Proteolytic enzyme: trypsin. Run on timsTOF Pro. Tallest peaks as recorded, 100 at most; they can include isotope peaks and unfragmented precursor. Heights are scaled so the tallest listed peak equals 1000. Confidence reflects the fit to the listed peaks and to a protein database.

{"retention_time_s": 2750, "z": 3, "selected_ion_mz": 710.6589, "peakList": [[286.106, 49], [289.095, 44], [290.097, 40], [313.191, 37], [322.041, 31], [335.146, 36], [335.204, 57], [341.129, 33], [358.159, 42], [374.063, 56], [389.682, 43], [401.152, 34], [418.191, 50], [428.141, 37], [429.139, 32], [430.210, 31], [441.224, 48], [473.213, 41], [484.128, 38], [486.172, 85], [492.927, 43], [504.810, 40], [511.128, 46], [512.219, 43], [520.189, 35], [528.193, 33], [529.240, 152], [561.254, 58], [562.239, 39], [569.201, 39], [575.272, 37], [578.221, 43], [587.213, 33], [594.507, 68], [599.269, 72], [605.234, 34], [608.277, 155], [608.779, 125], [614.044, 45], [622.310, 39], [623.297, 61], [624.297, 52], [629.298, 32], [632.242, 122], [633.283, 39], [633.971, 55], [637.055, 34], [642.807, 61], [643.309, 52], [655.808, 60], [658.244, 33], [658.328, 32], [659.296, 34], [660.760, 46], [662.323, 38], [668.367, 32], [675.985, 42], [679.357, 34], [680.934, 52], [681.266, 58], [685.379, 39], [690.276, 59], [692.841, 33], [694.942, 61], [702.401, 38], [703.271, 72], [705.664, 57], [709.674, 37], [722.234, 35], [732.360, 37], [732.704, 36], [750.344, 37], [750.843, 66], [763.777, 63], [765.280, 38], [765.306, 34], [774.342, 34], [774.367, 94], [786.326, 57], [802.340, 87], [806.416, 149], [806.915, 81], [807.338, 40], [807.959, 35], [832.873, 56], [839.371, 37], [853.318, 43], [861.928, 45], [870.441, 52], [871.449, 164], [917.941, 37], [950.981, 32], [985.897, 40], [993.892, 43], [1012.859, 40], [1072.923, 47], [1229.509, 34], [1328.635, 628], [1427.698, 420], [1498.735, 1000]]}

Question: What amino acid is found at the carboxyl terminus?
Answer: Arginine, symbol R.

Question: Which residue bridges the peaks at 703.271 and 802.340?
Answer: A gap of 99.069 fits valine (V), residue mass 99.068.

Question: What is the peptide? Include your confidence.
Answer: DDC[Carbamidomethyl]QLAVIGTPADGRPEC[Carbamidomethyl]R - very strong

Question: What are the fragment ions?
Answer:
335.15: y2+
561.25: y4+
774.37: y6+
529.24: y9++
608.28: y11++
1328.64: y12+
1427.70: y13+
1498.74: y14+
806.42: y15++
870.44: y16++
633.97: y17+++
632.24: b5+
703.27: b6+
802.34: b7+
599.27: y11-H2O++
655.81: y12-H2O++
861.93: y16-NH3++
774.34: a7+
289.10: internal C[Carbamidomethyl]Q
608.78: y11++ isotope
806.92: y15++ isotope